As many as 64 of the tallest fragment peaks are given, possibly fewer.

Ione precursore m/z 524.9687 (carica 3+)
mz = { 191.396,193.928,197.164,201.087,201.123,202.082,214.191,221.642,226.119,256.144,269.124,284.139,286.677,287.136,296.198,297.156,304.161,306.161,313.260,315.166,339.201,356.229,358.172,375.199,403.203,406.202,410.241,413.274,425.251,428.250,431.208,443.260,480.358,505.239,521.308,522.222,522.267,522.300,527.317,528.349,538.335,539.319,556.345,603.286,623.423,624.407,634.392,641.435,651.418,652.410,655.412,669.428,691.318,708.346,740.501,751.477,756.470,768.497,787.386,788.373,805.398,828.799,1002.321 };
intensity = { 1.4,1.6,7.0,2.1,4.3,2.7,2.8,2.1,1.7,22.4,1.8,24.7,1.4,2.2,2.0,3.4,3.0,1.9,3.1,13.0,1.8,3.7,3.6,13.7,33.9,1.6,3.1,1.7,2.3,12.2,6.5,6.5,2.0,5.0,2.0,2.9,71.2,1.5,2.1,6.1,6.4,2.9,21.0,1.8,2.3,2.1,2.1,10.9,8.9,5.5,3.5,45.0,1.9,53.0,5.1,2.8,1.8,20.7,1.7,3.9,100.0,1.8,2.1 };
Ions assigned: 201.087 internal AE | 201.123 internal SL | 202.082 internal NS | 214.191 a2 | 256.144 internal PW-CO | 284.139 internal PW | 287.136 y2-NH3 | 297.156 internal INS-H2O | 304.161 y2 | 315.166 internal INS | 339.201 b3-NH3 | 356.229 b3 | 358.172 y3-NH3 | 375.199 y3 | 403.203 y6 2+ | 413.274 internal SLLV | 425.251 b4-H2O | 428.250 internal INSL | 431.208 internal PWF | 443.260 b4 | 505.239 y4-NH3 | 522.267 y4 | 528.349 a5 | 538.335 b5-H2O | 539.319 b5-NH3 | 556.345 b5 | 641.435 a6 | 651.418 b6-H2O | 669.428 b6 | 691.318 y5-NH3 | 708.346 y5 | 740.501 a7 | 751.477 b7-NH3 | 768.497 b7 | 787.386 y6-H2O | 788.373 y6-NH3 | 805.398 y6
Best match: KINSLLVPWFAER (0.99)
Chemical formula: C75H117N19O18; Precursor error: +1.2 ppm; Protein match: Phosphoribosylaminoimidazole-succinocarboxamide synthase (purC, Q8KDT4); Taxon: Chlorobaculum tepidum; Precursor neutral mass: 1571.884 Da

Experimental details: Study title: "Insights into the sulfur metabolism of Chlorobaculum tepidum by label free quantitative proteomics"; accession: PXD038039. Sample organism: Chlorobaculum tepidum TLS. The sample: material: whole cell lysate; time: 20 hours post incubation. Protease for the digest: trypsin. Which fragmentation method? HCD.